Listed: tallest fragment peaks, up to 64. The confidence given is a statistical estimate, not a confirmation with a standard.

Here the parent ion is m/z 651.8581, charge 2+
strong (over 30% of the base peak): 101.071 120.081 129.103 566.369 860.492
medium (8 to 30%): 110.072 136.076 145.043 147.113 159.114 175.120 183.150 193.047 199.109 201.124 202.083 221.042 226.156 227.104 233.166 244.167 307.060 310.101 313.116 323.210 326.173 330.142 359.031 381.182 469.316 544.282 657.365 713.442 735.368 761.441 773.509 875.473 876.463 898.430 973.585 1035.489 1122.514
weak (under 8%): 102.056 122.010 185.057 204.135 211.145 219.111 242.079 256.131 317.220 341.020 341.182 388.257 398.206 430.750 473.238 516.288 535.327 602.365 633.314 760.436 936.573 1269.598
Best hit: SNQLPLDFALGK
ID confidence: firm
Chemical formula: C59H95N15O18
Precursor error: +2.8 ppm
Matched intensity: 46%
Backbone bonds with an ion: 8 of 11
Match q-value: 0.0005
Source protein: Ferrochelatase, mitochondrial (HEM15, P16622)
Protein positions: 364-375
Organism: Saccharomyces cerevisiae
Observed mass: 1301.702 Da
Specificity: one end was not made by the enzyme
Stretches of unproven order: S1-N2, P5-D7
Assigned peaks: {"immonium Q": 101.07, "immonium F": 120.08, "y1-H2O": 129.10, "y1": 147.11, "b2-NH3": 185.06, "b2": 202.08, "y2": 204.14, "b3-NH3": 313.12, "y3": 317.22, "int(PLD)": 326.17, "b3": 330.14, "y4": 388.26, "y8^2": 430.75, "int(PLDF)": 473.24, "y5": 535.33, "int(PLDFA)": 544.28, "int(PLDFAL)": 657.37, "y8": 860.49, "b8-NH3": 898.43, "y9": 973.59}

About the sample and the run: Sample organism: Saccharomyces cerevisiae. The sample: material: mitochondria; method: Orbitrap Exploris 480, DDA positive mode. The proteins underwent trypsin digestion.